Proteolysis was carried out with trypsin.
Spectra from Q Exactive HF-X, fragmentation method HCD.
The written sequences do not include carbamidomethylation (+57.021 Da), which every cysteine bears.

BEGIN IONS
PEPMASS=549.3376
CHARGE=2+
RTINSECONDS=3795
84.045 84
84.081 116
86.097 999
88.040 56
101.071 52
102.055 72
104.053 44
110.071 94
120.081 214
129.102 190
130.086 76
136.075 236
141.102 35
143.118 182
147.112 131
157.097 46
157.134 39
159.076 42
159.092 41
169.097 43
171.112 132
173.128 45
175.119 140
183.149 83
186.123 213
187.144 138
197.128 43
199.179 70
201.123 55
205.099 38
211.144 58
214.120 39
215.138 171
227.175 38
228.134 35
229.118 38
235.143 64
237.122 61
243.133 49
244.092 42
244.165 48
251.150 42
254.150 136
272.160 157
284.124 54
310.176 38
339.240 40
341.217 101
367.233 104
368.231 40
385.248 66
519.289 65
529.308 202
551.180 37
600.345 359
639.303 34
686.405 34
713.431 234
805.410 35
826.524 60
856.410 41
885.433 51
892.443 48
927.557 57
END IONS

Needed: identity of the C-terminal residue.
Arginine (R)

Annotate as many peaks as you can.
{"86.10": "L/I immonium", "143.12": "a2", "171.11": "b2", "173.13": "VT-CO internal", "175.12": "y1", "183.15": "PL-CO internal", "187.14": "TL-CO internal", "197.13": "TL-H2O internal", "199.18": "LI-CO internal", "201.12": "VT internal", "211.14": "PL internal", "215.14": "TL internal", "227.18": "LI internal", "244.17": "a3", "254.15": "b3-H2O", "272.16": "b3", "367.23": "b4-H2O", "368.23": "y3-NH3", "385.25": "b4", "529.31": "y5", "600.35": "y6", "826.52": "y8", "927.56": "y9"}

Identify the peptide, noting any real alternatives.
* AVTLIAGSPLR (prob. 99%)

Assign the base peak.
At m/z 86.097: L/I immonium, corresponding to the immonium ion of leucine or isoleucine.

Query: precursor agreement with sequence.
Computed m/z 549.3375, giving +0.2 ppm error.

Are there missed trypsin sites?
No.

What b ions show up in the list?
b2, b3 and b4.